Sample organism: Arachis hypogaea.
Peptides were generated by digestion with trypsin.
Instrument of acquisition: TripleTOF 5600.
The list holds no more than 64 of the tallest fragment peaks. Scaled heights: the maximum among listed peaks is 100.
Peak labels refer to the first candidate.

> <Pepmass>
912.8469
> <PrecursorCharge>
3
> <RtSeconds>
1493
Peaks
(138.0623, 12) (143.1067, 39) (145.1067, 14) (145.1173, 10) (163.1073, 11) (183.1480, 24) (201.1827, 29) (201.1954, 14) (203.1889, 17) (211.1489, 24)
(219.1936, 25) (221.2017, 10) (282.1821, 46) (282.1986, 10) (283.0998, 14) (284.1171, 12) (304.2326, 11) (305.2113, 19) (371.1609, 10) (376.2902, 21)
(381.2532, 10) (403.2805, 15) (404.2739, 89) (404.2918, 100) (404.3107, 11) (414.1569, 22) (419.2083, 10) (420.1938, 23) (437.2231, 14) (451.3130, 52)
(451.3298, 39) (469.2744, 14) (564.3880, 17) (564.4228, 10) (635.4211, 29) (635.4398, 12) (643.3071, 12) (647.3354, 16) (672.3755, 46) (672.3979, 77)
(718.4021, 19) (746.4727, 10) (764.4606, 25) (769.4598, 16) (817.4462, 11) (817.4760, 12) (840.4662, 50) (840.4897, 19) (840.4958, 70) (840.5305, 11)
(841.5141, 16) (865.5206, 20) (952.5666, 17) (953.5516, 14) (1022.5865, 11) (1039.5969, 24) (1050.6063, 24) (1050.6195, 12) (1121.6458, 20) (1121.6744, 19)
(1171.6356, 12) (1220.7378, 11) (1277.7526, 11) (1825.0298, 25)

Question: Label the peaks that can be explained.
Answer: y1 +K[iTRAQ8plex] at 451.31 | y3 +AL at 635.44 | y5 +TE at 865.52 | y6 +S at 952.57 | y7 +S at 1039.60 | b1 +[iTRAQ8plex]-V at 404.27 | b4 +PGN at 672.40 | b5 +P at 769.46 | b6 +A at 840.49 | b8 +PI at 1050.62 | b9 +A at 1121.67 | b10 +V at 1220.74 | b11 +G at 1277.75 | y4-H2O at 746.47 | y7-NH3 at 1022.59 | a1 at 376.29 | int. API at 282.18 | int. PIAV at 381.25 | tag ion at 305.21

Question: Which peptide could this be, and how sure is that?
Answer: [iTRAQ8plex]-VPGNPAPIAVGSTTMSSTEALK[iTRAQ8plex]
Estimated confidence: confident, 99%

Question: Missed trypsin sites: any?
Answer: It has none.

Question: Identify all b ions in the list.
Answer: b1, b4, b5, b6, b8, b9, b10 and b11.

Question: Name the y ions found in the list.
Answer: y1, y3, y5, y6 and y7.

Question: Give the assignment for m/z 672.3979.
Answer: The peak at m/z 672.3979 comes from b4, that is, the first 4 residues (VPGN), charge 1+.